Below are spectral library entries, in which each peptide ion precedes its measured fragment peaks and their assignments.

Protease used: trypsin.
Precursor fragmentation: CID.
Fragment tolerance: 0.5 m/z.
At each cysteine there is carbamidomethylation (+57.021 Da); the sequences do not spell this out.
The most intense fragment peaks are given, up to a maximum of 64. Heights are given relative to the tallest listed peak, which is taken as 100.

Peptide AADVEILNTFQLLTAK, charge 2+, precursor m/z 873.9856
319.07:62(y3)  428.02:13  432.11:15(y4)  485.97:12(b5)
527.23:15  545.21:18(y5)  546.07:17  599.03:31(b6)
600.10:17  673.18:18(y6)  700.25:29  712.13:62(b7)
713.30:49  753.31:20  771.13:13  779.02:12
792.73:14  796.00:12  820.12:28(y7)  821.27:23
830.09:14  833.15:15  838.40:15(y15^2)  844.16:16
848.27:27  853.10:22  855.23:12  856.35:34
857.23:26  858.44:19  861.33:13  862.05:12
862.69:24  864.87:100(parent-H2O^2)  865.75:75  866.48:16
884.10:14  921.39:17(y8)  922.41:14  927.05:13(b9)
928.04:14  943.22:13  991.87:18  1017.37:14(y9-H2O)
1019.24:13  1035.24:79(y9)  1036.23:66(y9+i)  1037.34:33
1074.18:17(b10)  1104.84:12  1119.32:28  1148.28:27(y10)
1149.27:47  1202.22:17(b11)  1223.26:75  1224.46:15
1261.22:17  1262.30:12  1315.34:15(b12)  1316.28:13(b12+i)
1391.21:11  1428.38:47(b13)  1429.35:51(b13+i)  1430.37:24
Match confidence: 99%

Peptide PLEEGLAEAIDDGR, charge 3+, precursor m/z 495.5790
201.02:4  232.01:5(y2)  288.14:13(y5^2)  308.79:5
323.66:17(y6^2)  328.10:5  347.00:8(y3)  355.86:9(b7^2)
388.13:6(y7^2)  412.30:5  412.99:4  419.05:3
420.15:19(b8^2)  421.31:5  423.51:5(y8^2)  424.18:7
426.69:20  444.10:3  455.57:62(b9^2)  456.19:30
457.03:6  462.00:72(y4)  462.95:16(y4+i)  464.02:5
478.01:14  480.22:6(y9^2)  481.20:3  483.80:21
485.94:5  487.26:6  488.86:9  489.48:5
490.11:5  512.32:100(b10^2)  513.71:8  567.43:4
569.63:7(b11^2)  573.19:5(y11^2)  575.10:41(y5)  576.12:14(y5+i)
577.06:5  594.75:4  616.10:22  617.10:5
626.12:4  639.11:17(b6)  640.12:7(b6+i)  646.07:11(y6)
647.06:4(y6+i)  662.51:3  663.23:12  664.16:4
686.17:3  691.94:12  692.62:7  710.15:8(b7)
711.27:4(b7+i)  739.03:8  740.01:5  839.15:13(b8)
840.13:10  910.15:23(b9)  911.17:10(b9+i)  912.09:5
Match confidence: 99%

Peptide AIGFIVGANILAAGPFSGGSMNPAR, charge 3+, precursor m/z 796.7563
342.96:32(y3)  361.08:29(a4)  457.02:60(y4)  552.17:24
560.70:86(y11^2)  571.05:100(b12^2 or y5-NH3)  572.04:28  580.35:25
588.21:23(y5)  589.27:58(y12^2)  590.29:24  601.13:23(b6)
624.67:32(y13^2)  660.81:37  670.22:24  675.01:25(y6)
729.27:30(b8)  732.15:45(y7)  742.87:22  753.63:32
755.94:25  756.86:25(b16^2)  759.17:34  764.17:25(y16-H2O^2)
765.20:62  766.04:24  770.26:34  773.85:25
778.49:42  780.01:92  780.81:44  781.62:33
782.63:34  784.94:63  786.04:42  787.44:26
789.04:48(y8)  814.04:47  830.45:31(y17^2)  846.28:31
858.05:30  878.11:30  885.21:41  894.27:26(y19^2)
895.20:24  900.98:22(b20^2)  910.17:23  924.25:26
943.99:64(y20^2)  956.22:38(b10)  957.12:31  957.85:29
1016.17:26  1023.36:53(y10 or b22^2)  1024.31:42  1069.25:23(b11)
1070.20:28  1120.35:26(y11)  1140.35:23(b12)  1141.37:22
1211.31:36(b13)  1212.30:31(b13+i)  1218.13:27  1269.37:26
Match confidence: 99%